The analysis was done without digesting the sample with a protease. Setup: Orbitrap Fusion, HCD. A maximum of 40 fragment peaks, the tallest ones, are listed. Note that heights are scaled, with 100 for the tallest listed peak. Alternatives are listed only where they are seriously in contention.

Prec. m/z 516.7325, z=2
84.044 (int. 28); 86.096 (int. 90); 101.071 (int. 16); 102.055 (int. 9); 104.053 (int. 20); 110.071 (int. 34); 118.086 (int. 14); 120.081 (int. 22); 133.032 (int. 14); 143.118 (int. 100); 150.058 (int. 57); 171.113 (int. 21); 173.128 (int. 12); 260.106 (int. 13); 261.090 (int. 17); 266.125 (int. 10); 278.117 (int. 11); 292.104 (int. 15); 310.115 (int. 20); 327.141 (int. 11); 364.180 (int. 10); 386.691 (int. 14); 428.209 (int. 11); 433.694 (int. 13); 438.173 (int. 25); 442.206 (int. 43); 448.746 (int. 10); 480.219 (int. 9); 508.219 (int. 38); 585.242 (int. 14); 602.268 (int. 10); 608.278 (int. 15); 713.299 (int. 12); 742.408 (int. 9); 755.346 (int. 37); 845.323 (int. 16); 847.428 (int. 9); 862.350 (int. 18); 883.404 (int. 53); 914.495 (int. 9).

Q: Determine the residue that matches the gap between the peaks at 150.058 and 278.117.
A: The gap equals 128.059 and corresponds to glutamine (Q), which has a residue mass of 128.059.

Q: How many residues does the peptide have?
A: 9 amino acid residues.

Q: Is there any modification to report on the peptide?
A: No, there is none to report.

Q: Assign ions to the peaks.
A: imm(Q-NH3) at 84.044, imm(L/I) at 86.096, imm(Q) at 101.071, imm(M) at 104.053, imm(H) at 110.071, imm(F) at 120.081, a2 at 143.118, y1 at 150.058, b2 at 171.113, y2-H2O at 260.106, y2-NH3 at 261.090, int. HQ at 266.125, y2 at 278.117, int. GDH at 310.115, b8-NH3++ at 433.694, int. GDHQ at 438.173, b8++ at 442.206, b5 at 480.219, precursor-NH3++ at 508.219, b6 at 608.278, b7 at 755.346, y7-NH3 at 845.323, y7 at 862.350, b8 at 883.404

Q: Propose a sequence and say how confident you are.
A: GLGDHQFQM
How sure: 0.99
Competing matches: none